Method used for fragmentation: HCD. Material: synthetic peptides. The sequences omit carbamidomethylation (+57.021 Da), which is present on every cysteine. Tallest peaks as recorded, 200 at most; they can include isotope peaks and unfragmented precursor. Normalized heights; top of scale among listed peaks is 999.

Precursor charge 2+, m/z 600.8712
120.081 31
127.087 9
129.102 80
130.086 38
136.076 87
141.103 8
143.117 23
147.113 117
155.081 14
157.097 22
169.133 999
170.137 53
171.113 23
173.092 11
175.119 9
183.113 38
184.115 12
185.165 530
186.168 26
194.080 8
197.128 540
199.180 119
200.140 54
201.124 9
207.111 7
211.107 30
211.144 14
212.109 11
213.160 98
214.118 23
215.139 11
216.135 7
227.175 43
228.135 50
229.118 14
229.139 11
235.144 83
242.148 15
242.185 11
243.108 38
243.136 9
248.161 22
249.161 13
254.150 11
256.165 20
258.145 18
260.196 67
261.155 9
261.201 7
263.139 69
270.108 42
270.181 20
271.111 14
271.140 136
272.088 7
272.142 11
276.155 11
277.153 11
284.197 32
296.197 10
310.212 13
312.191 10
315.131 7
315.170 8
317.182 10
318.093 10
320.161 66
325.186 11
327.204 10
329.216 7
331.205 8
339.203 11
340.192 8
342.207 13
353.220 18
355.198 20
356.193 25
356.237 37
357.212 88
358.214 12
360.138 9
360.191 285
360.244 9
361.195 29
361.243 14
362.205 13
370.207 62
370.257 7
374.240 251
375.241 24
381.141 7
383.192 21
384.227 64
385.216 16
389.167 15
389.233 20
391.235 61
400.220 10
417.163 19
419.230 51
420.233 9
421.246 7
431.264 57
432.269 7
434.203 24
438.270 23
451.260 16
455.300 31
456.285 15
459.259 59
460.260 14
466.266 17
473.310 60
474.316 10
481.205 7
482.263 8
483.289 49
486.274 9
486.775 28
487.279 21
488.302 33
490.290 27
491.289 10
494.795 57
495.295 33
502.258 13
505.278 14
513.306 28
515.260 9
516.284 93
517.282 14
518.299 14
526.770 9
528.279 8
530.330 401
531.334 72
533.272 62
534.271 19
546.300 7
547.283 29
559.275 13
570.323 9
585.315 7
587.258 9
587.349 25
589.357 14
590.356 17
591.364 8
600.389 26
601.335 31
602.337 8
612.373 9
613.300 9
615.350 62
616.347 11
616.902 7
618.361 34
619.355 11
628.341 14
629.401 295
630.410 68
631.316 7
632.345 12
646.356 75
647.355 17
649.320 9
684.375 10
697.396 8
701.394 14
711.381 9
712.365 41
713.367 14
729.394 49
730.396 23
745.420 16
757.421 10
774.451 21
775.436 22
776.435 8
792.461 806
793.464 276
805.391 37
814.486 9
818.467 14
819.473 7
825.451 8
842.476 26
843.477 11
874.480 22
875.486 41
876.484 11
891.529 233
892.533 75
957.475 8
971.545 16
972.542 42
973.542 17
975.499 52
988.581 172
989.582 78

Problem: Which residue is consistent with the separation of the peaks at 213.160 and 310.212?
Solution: Observed difference: 97.052. Matching residue: proline (P). Residue mass: 97.053.

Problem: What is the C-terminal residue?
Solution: Residue: lysine (K).

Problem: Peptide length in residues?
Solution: Length: 11 residues.

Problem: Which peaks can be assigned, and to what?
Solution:
y_1 +K: 147.113
y_2 +I: 260.196
y_3 +N: 374.240
y_4 +V: 473.310
y_5 +G: 530.330
y_6 +V: 629.401
y_7 +Y: 792.461
y_8 +V: 891.529
y_9 +P: 988.581
y_9(2+): 494.795
b_2 +VI: 213.160
b_3 +P: 310.212
y_1-H2O: 129.102
y_1-NH3: 130.086
y_2-H2O: 242.185
y_3-NH3: 357.212
y_4-H2O: 455.300
y_4-NH3: 456.285
y_5-NH3: 513.306
y_6-NH3: 612.373
y_7-NH3: 775.436
a_2: 185.165
internal VG: 157.097
internal PV-CO: 169.133
internal PV: 197.128
internal NI-CO: 200.140
internal IP: 211.144
internal VN: 214.118
internal NI: 228.135
internal VY-CO: 235.144
internal VGV: 256.165
internal VY: 263.139
internal GVN: 271.140
internal YVG: 320.161
internal VNI: 327.204
internal PVY: 360.191
internal VYV: 362.205
internal VGVN: 370.207
internal GVNI: 384.227
internal VYVG: 419.230
internal PVYV: 459.259
internal PVYVG: 516.284
internal PVYVGV: 615.350
imm. Y: 136.076
internal PV-CO iso1: 170.137
a_2 iso1: 186.168
internal NI iso1: 229.139
y_2 iso1: 261.201
internal GVN iso1: 272.142
y_3-NH3 iso1: 358.214
internal PVY iso1: 361.195
y_3 iso1: 375.241
internal VYVG iso1: 420.233
internal PVYV iso1: 460.260
y_4 iso1: 474.316
y_9(2+) iso1: 495.295
y_5 iso1: 531.334
y_7-NH3 iso1: 776.435
y_7 iso1: 793.464
y_8 iso1: 892.533
y_9 iso1: 989.582

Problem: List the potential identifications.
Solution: VIPVYVGVNIK
Confidence in the match: 99%
Could also be: -